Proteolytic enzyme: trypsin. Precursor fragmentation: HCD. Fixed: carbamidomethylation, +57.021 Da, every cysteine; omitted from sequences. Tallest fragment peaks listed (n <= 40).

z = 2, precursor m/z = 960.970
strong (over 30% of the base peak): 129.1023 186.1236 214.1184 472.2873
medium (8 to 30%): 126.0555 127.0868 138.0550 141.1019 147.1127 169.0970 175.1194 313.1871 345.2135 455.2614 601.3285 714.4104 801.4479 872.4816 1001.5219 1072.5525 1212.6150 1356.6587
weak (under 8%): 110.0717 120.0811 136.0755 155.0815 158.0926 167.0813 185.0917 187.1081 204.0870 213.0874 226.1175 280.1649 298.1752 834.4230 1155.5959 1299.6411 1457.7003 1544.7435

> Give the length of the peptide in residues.
It has 19 residues.

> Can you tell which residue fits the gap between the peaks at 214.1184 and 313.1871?
Taking the difference yields 99.0687, in agreement with valine (V), residue mass 99.0684.

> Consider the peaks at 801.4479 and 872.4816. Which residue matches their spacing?
A residue mass of 71.0371, that of alanine (A), matches the observed gap of 71.0337.

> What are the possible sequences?
1) NVVSTGSGM[+15.9949]AEASLEPSIR	99%

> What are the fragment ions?
a2 186.1236 | y4 472.2873 | b2 214.1184 | y1 175.1194 | y8 872.4816 | b3 313.1871 | y7 801.4479 | y5 601.3285 | y10 1072.5525 | y9 1001.5219 | y4-NH3 455.2614 | VS-H2O internal 169.0970 | y12-CH4SO 1212.6150 | y6 714.4104 | PS internal 185.0917 | y11-CH4SO 1155.5959 | y16-CH4SO 1544.7435 | PS-H2O internal 167.0813 | VS internal 187.1081 | PSI internal 298.1752 | PSI-H2O internal 280.1649 | y1-NH3 158.0926